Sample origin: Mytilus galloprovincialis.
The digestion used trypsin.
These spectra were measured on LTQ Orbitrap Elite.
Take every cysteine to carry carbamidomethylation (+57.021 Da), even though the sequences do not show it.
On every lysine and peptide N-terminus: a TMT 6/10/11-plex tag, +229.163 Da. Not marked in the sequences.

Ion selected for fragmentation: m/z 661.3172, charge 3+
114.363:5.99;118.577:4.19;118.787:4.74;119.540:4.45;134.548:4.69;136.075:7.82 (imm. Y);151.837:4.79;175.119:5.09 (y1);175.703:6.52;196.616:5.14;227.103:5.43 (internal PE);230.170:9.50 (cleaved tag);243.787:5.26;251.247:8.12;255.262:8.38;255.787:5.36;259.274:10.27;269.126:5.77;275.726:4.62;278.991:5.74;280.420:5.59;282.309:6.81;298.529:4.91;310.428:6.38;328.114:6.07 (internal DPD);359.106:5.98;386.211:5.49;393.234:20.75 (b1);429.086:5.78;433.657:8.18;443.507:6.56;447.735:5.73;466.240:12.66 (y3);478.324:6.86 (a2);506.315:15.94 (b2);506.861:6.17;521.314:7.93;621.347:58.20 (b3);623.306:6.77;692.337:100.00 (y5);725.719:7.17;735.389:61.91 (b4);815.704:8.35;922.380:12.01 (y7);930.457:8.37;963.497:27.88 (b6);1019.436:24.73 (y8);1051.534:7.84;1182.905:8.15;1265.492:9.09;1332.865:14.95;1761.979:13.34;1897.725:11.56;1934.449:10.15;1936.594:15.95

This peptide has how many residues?
Peptide length = 14 residues.

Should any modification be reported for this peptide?
No, there is none to report.

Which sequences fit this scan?
* YIDNIDPDDPEYQR | 0.99

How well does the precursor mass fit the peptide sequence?
Referenced to the computed m/z of 661.3162, the error is +1.5 ppm.

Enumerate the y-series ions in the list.
y1, y3, y5, y7 and y8.